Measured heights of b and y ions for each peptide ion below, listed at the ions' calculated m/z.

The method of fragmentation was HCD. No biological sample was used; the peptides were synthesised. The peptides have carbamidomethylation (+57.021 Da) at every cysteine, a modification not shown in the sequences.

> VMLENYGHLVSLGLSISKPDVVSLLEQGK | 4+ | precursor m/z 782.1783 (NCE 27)
147.113 9 y1
231.116 56 b2
332.193 11 y3
344.200 11 b3
344.205 11 y6^2
461.235 14 y4
473.243 7 b4
529.260 7 b9^2
574.320 24 y5
578.795 6 b10^2
592.830 6 y11^2
622.311 10 b11^2
628.366 4 y18^3
656.877 6 y12^2
657.377 7 y19^3
687.404 8 y6
700.393 16 y13^2
707.363 32 b13^2
756.935 18 y14^2
763.905 10 b14^2
774.436 40 y7
792.788 6 y23^3
800.451 50 y15^2
807.421 7 b15^2
856.993 15 y16^2
885.504 74 y17^2
928.171 33 y26^3
942.046 10 y18^2
965.866 100 y27^3
985.562 28 y19^2
1009.546 26 y28^3
1035.096 16 y20^2
1127.101 11 b21^2
1156.582 7 b10
1184.652 24 y11

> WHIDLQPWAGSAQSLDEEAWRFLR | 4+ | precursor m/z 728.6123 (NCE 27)
175.119 2 y1
324.146 8 b2
333.174 2 b5^2
397.203 10 b6^2
437.230 5 b3
445.730 12 b7^2
517.263 1 y12^3
538.769 9 b8^2
552.257 7 b4
553.791 4 y8^2
574.288 12 b9^2
588.960 1 y15^3
602.799 3 b10^2
611.304 3 y9^2
612.639 2 y16^3
646.315 1 b11^2
665.341 14 b5
667.846 4 y10^2
674.666 2 y17^3
707.017 55 y18^3
711.362 18 y11^2
775.392 17 y12^2
793.399 72 b6
810.910 15 y13^2
854.426 16 y14^2
882.937 100 y15^2
890.452 5 b7
918.455 82 y16^2
1011.495 12 y17^2
1060.021 23 y18^2
1076.531 4 b8
1147.568 1 b9

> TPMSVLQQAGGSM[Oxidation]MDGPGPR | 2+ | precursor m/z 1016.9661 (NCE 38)
175.119 8 y1
199.108 13 b2
272.172 7 y2
330.148 4 b3
417.180 16 b4
426.246 7 y4
483.267 100 y5
516.249 9 b5
598.294 2 y6
629.333 2 b6
1077.445 3 y11
1148.482 4 y12
1276.541 3 y13

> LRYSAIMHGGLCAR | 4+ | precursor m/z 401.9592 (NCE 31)
175.119 28 y1
203.597 3 y3^2
246.156 31 y2
260.648 3 b4^2
270.192 21 b2
296.166 2 b5^2
385.690 89 y7^2
406.187 36 y3
433.256 9 b3
451.210 28 y8^2
486.758 6 b8^2
497.915 9 y13^3
507.752 12 y9^2
515.269 17 b9^2
519.271 4 y4
520.288 27 b4
543.271 8 y10^2
543.779 37 b10^2
576.292 16 y5
591.325 40 b5
600.321 3 b11^2
633.314 100 y6
704.409 6 b6
770.373 27 y7
835.449 15 b7
901.413 6 y8
1014.497 1 y9

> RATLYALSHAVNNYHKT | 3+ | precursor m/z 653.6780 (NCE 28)
120.066 67 y1
248.160 53 y2
385.219 16 y3
507.280 75 b9^2
542.270 32 y9^2
542.799 100 b10^2
585.786 22 y10^2
592.333 19 b11^2
642.328 17 y11^2
649.354 32 b12^2
676.378 52 b6
706.376 81 b13^2
776.369 17 y6
787.907 72 b14^2
789.462 56 b7
856.437 39 b15^2
875.437 30 y7
876.494 77 b8
946.474 44 y8
1084.590 14 b10
1170.565 14 y10

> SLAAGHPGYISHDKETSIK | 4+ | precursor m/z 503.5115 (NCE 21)
147.113 1 y1
201.123 10 b2
272.160 1 b3
343.198 1 b4
410.724 1 y7^2
448.277 1 y4
479.254 1 y8^2
492.256 1 y13^3
522.770 1 y9^2
537.278 1 b6
537.942 1 y14^3
556.950 3 y15^3
579.312 1 y10^2
580.629 9 y16^3
604.308 100 y17^3
642.002 1 y18^3
689.354 1 y12^2
705.414 1 y6
737.880 5 y13^2
806.410 1 y14^2
820.441 1 y7
832.905 1 b16^2
834.921 1 y15^2
870.439 1 y16^2
1044.532 1 y9

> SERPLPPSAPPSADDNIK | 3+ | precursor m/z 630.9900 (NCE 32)
147.113 18 y1
260.197 4 y2
340.690 8 b6^2
374.240 9 y3
389.216 8 b7^2
430.211 26 y8^2
432.732 11 b8^2
468.251 11 b9^2
470.236 6 b4
478.738 100 y9^2
489.267 6 y4
516.777 4 b10^2
604.294 4 y5
675.331 6 y6
680.373 16 b6
762.363 16 y7
837.944 4 y16^2
859.416 55 y8
864.457 14 b8
935.495 70 b9
956.468 24 y9

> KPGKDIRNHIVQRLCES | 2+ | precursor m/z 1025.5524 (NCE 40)
226.155 6 b2
283.176 13 b3
395.123 5 y3
411.271 4 b4
526.298 9 b5
580.338 4 b10^2
629.873 8 b11^2
664.308 9 y5
693.902 3 b12^2
706.365 3 y11^2
762.907 100 y12^2
771.952 4 b13^2
792.367 8 y6
795.484 6 b7
820.420 3 y13^2
891.435 18 y7
912.979 8 y15^2
961.505 10 y16^2
973.031 12 b16^2
1004.519 14 y8
1046.585 6 b9
1141.578 14 y9
1159.669 4 b10
1255.621 9 y10

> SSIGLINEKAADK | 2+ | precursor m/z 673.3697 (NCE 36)
147.113 22 y1
175.071 28 b2
262.140 25 y2
288.155 8 b3
333.177 18 y3
345.177 53 b4
388.201 6 y7^2
404.214 45 y4
444.743 14 y8^2
458.261 16 b5
501.285 10 y9^2
529.796 31 y10^2
532.309 41 y5
571.345 3 b6
586.338 17 y11^2
629.854 2 y12^2
661.352 25 y6
775.394 100 y7
814.430 1 b8
888.479 96 y8
1001.563 23 y9
1013.563 4 b10
1058.584 95 y10
1084.600 3 b11
1171.668 9 y11
1199.627 1 b12

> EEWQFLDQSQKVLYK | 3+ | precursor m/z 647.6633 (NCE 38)
147.113 89 y1
259.092 30 b2
310.176 100 y2
423.260 47 y3
433.261 6 y7^2
497.290 12 y8^2
522.329 31 y4
554.803 23 y9^2
611.346 17 y10^2
650.424 23 y5
684.880 16 y11^2
778.482 15 y6
865.514 40 y7
993.573 15 y8
1108.600 32 y9
1221.684 11 y10
1368.752 7 y11

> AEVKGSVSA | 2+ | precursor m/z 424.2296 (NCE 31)
177.087 100 y2
201.087 53 b2
300.155 12 b3
485.272 5 b5
548.304 17 y6
572.304 27 b6
647.372 28 y7
671.372 21 b7
758.404 5 b8

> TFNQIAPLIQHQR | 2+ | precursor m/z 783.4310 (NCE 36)
175.119 20 y1
249.123 25 b2
303.178 7 y2
363.166 8 b3
440.236 11 y3
491.225 10 b4
681.379 7 y5
891.516 100 y7
962.553 95 y8
1075.637 33 y9
1203.696 10 y10

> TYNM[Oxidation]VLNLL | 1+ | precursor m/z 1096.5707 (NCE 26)
265.118 1 b2
359.229 1 y3
379.161 11 b3
472.313 2 y4
526.197 42 b4
571.381 3 y5
625.265 53 b5
718.417 3 y6
738.349 35 b6
832.460 8 y7
852.392 29 b7
965.476 100 b8